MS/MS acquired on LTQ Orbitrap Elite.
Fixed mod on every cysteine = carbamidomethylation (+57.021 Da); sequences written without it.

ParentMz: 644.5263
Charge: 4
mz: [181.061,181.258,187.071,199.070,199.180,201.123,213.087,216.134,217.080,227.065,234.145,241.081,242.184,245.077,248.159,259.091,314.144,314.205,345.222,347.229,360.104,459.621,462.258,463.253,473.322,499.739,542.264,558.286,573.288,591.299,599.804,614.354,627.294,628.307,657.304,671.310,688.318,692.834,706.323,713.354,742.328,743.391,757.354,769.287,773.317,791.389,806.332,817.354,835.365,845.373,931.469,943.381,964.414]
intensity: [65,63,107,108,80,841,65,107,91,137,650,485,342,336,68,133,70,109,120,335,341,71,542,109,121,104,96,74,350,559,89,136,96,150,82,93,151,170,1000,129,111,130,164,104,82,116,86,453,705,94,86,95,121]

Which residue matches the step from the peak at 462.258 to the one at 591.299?
A gap of 129.041 fits glutamate (E), residue mass 129.043.

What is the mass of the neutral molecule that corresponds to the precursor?
(m/z − 1.00728) × 4 = 2574.076 Da.

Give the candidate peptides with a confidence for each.
SILKGDEKES(ph)EGEEEEDEDLSK (high)

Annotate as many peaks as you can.
706.323 y6+, 201.123 b2+, 835.365 y7+, 234.145 y2+, 591.299 y5+, 462.258 y4+, 241.081 internal EE-H2O, 817.354 y7-H2O+, 573.288 y5-H2O+, 242.184 internal LK, 360.104 internal DED, 245.077 internal DE, 347.229 y3+, 692.834 b13-H3PO4++, 757.354 b14-H3PO4++, 688.318 y6-H2O+, 628.307 b12-H3PO4++, 227.065 internal DE-H2O, 614.354 b6+, 259.091 internal EE, 743.391 b7+, 964.414 y8+, 463.253 y4+ isotope, 314.205 b3+, 187.071 internal EG, 216.134 y2-H2O+, 217.080 internal DE-CO, 599.804 b11-H3PO4++, 806.332 b14++